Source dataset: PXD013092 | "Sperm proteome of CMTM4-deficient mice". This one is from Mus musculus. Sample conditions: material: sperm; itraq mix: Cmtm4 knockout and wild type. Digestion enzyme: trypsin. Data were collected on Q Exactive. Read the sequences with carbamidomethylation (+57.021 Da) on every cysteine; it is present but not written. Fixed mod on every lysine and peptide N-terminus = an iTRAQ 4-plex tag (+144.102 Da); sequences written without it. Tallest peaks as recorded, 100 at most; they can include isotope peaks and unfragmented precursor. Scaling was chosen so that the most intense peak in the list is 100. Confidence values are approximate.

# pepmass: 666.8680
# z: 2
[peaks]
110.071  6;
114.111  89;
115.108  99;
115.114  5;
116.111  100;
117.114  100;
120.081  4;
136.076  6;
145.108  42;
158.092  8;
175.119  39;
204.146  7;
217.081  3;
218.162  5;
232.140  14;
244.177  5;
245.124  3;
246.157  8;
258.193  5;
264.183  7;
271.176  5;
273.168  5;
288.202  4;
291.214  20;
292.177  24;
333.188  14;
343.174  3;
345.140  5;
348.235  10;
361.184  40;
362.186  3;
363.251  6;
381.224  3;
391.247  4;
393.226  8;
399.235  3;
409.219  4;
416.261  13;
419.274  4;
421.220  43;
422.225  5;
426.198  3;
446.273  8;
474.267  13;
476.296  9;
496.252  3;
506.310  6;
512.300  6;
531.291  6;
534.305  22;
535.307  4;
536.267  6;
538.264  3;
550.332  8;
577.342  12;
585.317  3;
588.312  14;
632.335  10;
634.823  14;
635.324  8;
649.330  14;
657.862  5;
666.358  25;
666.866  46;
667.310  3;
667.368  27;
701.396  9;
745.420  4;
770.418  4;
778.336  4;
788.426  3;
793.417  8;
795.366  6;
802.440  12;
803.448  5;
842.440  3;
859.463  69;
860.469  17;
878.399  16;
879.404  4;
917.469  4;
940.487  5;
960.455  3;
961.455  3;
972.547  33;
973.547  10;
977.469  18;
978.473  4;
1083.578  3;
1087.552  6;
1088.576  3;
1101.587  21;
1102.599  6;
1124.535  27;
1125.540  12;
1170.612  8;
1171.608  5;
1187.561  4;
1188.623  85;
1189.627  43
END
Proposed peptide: SEIGGLSEQIR [high, 99%]
Modifications: only the fixed ones | Theoretical neutral mass: 1331.7167 Da | Backbone bonds with an ion: 10 of 10 | Source protein: 26S proteasome regulatory subunit 10B (Psmc6, P62334) | Position in protein: 133-143 | Observed mass: 1331.721 Da | Termini: one end was not made by the enzyme | Residues whose order the peaks leave open: none
Fragment matches: {"114.111": "tag reporter", "115.108": "tag reporter", "115.114": "tag reporter", "116.111": "tag reporter", "117.114": "tag reporter", "145.108": "cleaved tag", "158.092": "y(1)-NH3", "175.119": "y(1)", "204.146": "a(1)", "232.140": "b(1)", "271.176": "y(2)-NH3", "288.202": "y(2)", "333.188": "a(2)", "343.174": "b(2)-H2O", "345.140": "int. SEQ", "361.184": "b(2)", "362.186": "b(2) M+1", "399.235": "y(3)-NH3", "416.261": "y(3)", "446.273": "a(3)", "474.267": "b(3)", "531.291": "b(4)", "588.312": "b(5)", "632.335": "y(5)", "657.862": "precursor-H2O++", "666.866": "precursor++", "667.368": "precursor++ M+1", "701.396": "b(6)", "745.420": "y(6)", "770.418": "b(7)-H2O", "788.426": "b(7)", "802.440": "y(7)", "803.448": "y(7) M+1", "842.440": "y(8)-NH3", "859.463": "y(8)", "860.469": "y(8) M+1", "917.469": "b(8)", "972.547": "y(9)", "973.547": "y(9) M+1", "1083.578": "y(10)-H2O", "1101.587": "y(10)", "1102.599": "y(10) M+1"}